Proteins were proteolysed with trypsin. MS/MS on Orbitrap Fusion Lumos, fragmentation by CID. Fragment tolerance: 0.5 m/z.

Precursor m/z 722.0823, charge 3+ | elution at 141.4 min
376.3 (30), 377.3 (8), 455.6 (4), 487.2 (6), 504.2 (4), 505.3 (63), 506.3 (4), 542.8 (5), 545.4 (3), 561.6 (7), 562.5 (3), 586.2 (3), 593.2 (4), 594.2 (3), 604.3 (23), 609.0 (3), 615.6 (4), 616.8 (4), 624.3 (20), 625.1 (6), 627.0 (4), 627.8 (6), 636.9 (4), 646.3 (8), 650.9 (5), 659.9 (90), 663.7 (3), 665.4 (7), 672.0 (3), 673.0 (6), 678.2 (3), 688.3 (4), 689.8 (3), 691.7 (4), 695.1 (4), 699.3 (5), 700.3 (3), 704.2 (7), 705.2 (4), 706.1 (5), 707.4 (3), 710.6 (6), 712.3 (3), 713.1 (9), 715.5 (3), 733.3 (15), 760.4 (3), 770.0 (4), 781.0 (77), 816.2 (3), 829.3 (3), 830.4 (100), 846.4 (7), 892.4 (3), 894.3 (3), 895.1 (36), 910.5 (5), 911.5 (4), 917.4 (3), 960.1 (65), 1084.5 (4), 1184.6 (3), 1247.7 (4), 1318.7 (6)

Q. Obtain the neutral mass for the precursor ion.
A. It is 2163.225 Da, since (m/z − 1.00728) × 3 gives that value.

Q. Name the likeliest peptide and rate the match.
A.
1) [TMT6plex]-FPATPLLDYALEVEK[TMT6plex]: 0.99

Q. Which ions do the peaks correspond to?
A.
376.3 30 y1+
377.3 8 none
455.6 4 none
487.2 6 y2-H2O+
504.2 4 none
505.3 63 y2+
506.3 4 y2+ isotope
542.8 5 b8++
545.4 3 b3+
561.6 7 none
562.5 3 none
586.2 3 none
593.2 4 none
594.2 3 none
604.3 23 y3+
609.0 3 none
615.6 4 none
616.8 4 none
624.3 20 b9++
625.1 6 none
627.0 4 none
627.8 6 none
636.9 4 none
646.3 8 b4+
650.9 5 none
659.9 90 b10++
663.7 3 none
665.4 7 none
672.0 3 none
673.0 6 none
678.2 3 none
688.3 4 none
689.8 3 none
691.7 4 none
695.1 4 none
699.3 5 none
700.3 3 none
704.2 7 none
705.2 4 none
706.1 5 none
707.4 3 none
710.6 6 none
712.3 3 none
713.1 9 none
715.5 3 none
733.3 15 y4+
760.4 3 none
770.0 4 none
781.0 77 b12++
816.2 3 none
829.3 3 none
830.4 100 b13++
846.4 7 y5+
892.4 3 none
894.3 3 none
895.1 36 b14++
910.5 5 none
911.5 4 none
917.4 3 none
960.1 65 none
1084.5 4 b8+
1184.6 3 none
1247.7 4 b9+
1318.7 6 b10+

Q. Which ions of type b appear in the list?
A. b3, b4, b8, b9, b10, b12, b13 and b14.

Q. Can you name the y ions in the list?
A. y1, y2, y3, y4 and y5.